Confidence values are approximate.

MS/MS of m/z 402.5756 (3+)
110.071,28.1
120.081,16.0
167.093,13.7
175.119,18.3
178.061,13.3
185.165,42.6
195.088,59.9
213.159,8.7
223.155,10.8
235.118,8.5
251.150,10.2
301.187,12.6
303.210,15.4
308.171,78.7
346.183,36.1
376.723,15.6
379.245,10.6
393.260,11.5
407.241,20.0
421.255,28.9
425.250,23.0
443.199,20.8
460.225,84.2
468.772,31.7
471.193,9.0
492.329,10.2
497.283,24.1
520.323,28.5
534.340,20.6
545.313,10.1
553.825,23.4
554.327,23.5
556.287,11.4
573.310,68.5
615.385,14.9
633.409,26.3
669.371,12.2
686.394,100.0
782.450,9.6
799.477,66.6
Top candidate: VLGHILLNGNR [0.99]
Modified residues: none
Formula: C53H92N18O14
Monoisotopic mass: 1204.7040 Da
Mass error: +0.8 ppm
Intensity explained: 85%
Source protein: Melanoma-associated antigen E2 (MAGEE2, Q8TD90)
Neutral mass: 1204.705 Da
Peak identities: 110.071 (imm H) | 167.093 (GH-CO internal) | 175.119 (y1) | 185.165 (a2) | 195.088 (GH internal) | 213.159 (b2) | 223.155 (HI-CO internal) | 251.150 (HI internal) | 308.171 (LGH internal) | 346.183 (y3) | 379.245 (a4) | 407.241 (b4) | 421.255 (LGHI internal) | 443.199 (y4-NH3) | 460.225 (y4) | 468.772 (y8^2) | 492.329 (a5) | 497.283 (y9^2) | 520.323 (b5) | 545.313 (y10-NH3^2) | 553.825 (y10^2) | 554.327 (y10^2 isotope) | 556.287 (y5-NH3) | 573.310 (y5) | 633.409 (b6) | 669.371 (y6-NH3) | 686.394 (y6) | 782.450 (y7-NH3) | 799.477 (y7)

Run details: Origin (species): Homo sapiens. Fragmentation technique: HCD.